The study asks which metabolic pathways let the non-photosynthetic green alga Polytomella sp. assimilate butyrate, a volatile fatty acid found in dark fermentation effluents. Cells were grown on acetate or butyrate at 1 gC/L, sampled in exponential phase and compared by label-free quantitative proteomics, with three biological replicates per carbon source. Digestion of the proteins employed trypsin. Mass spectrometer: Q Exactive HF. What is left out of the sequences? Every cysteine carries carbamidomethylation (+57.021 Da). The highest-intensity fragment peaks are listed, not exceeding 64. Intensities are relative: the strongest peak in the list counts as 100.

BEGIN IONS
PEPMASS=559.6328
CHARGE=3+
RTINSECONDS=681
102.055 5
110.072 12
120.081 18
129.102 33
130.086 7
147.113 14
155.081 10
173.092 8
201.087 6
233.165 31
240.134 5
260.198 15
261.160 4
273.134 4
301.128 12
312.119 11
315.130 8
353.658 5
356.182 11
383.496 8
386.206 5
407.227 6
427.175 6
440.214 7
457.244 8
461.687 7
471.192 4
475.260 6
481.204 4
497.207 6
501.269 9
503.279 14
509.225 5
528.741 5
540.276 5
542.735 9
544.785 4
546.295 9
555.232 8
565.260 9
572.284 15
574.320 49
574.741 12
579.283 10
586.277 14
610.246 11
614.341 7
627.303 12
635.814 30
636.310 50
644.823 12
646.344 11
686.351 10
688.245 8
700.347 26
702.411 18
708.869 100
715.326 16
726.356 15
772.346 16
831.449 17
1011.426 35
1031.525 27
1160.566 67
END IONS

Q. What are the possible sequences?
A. FIKQEAEEKANEIK (confident)

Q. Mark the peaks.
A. 147.113 -> y1 | 260.198 -> y2 | 503.279 -> y4 | 574.320 -> y5 | 702.411 -> y6 | 831.449 -> y7 | 1031.525 -> y9 | 1160.566 -> y10 | 708.869 -> y12²⁺ | 261.160 -> b2 | 646.344 -> b5 | 644.823 -> b11²⁺ | 129.102 -> y1-H2O | 130.086 -> y1-NH3 | 407.227 -> y7-H2O²⁺ | 572.284 -> y10-NH3²⁺ | 579.283 -> b10-NH3²⁺ | 635.814 -> b11-H2O²⁺ | 636.310 -> b11-NH3²⁺ | 700.347 -> b12-H2O²⁺ | 233.165 -> a2 | 173.092 -> internal EA-CO | 201.087 -> internal EA | 315.130 -> internal ANE | 102.055 -> Imm-E | 120.081 -> Imm-F

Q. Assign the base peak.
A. The ion y12²⁺ gives the peak at m/z 708.869; it corresponds to the last 12 residues (KQEAEEKANEIK), charge 2+.

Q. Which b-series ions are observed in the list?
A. b2, b5 and b11.

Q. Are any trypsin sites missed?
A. missed=2; after K3 and K9.